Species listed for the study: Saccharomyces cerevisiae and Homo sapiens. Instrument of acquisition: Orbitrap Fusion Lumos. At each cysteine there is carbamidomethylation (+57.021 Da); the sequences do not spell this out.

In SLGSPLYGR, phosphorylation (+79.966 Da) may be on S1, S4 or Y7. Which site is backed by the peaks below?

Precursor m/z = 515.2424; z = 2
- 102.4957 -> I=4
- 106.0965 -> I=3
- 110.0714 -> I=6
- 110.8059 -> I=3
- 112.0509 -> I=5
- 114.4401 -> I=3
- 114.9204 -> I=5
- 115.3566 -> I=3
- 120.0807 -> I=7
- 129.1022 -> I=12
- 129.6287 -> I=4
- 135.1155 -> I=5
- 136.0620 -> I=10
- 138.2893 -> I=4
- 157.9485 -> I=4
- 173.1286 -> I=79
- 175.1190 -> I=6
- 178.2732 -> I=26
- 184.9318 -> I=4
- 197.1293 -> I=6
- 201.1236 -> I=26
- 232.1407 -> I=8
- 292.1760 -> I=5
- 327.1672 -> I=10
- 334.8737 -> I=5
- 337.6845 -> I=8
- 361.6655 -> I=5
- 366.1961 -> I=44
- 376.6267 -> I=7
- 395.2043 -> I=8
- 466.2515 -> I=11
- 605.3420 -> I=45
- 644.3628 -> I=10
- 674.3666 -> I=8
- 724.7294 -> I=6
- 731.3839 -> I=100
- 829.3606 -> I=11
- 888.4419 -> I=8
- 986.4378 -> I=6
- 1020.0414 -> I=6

The modification is assigned to S4: SLGS[+79.9663]PLYGR. b2 at 201.1236 and y7 at 829.3606 can be explained by S4 but not by S1. Supporting ion data: y3 at 395.2043 and y5 at 605.3420. Fit: S4, not Y7.

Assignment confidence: secure, 99%
Assigned peaks:
173.1286 → a2
175.1190 → y1
201.1236 → b2
232.1407 → y2
327.1672 → b4-H3PO4
337.6845 → y6-H3PO4++
366.1961 → y7-H3PO4++
395.2043 → y3
466.2515 → precursor-H3PO4++
605.3420 → y5
674.3666 → y6-H3PO4
731.3839 → y7-H3PO4
829.3606 → y7